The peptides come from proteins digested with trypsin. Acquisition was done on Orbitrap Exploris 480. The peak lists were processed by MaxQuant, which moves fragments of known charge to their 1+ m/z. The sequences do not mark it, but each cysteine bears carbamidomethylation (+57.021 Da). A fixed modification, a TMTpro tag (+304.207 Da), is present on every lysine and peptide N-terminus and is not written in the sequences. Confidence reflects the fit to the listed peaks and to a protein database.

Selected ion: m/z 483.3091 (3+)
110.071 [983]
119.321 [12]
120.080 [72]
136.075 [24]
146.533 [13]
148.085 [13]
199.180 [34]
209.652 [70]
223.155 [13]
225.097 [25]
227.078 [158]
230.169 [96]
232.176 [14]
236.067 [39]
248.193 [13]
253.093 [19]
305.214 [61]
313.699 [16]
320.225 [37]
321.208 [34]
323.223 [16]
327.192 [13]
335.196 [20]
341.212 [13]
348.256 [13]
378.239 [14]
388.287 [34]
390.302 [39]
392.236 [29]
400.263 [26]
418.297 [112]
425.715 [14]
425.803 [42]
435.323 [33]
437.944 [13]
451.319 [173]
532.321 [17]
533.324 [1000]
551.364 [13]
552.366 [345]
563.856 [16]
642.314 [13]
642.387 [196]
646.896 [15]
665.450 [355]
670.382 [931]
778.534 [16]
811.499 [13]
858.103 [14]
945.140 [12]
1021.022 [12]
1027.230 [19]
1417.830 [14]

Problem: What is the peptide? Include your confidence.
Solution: IDHILTK
Confidence: very high, 98%

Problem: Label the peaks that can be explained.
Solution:
533.32: b2+
110.07: H immonium
670.38: b3+
665.45: y3+
552.37: y2+
642.39: a3+
451.32: y1+
418.30: b1+
305.21: whole tag
390.30: a1+
392.24: b4++
225.10: internal-DH-CO
253.09: internal-DH
778.53: y4+

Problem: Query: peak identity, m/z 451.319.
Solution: Peak at m/z 451.319, assigned y1+: the last residue (K), charge 1+.

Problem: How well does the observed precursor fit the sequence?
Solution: From the calculated m/z, 483.3091, an error of -0.1 ppm follows.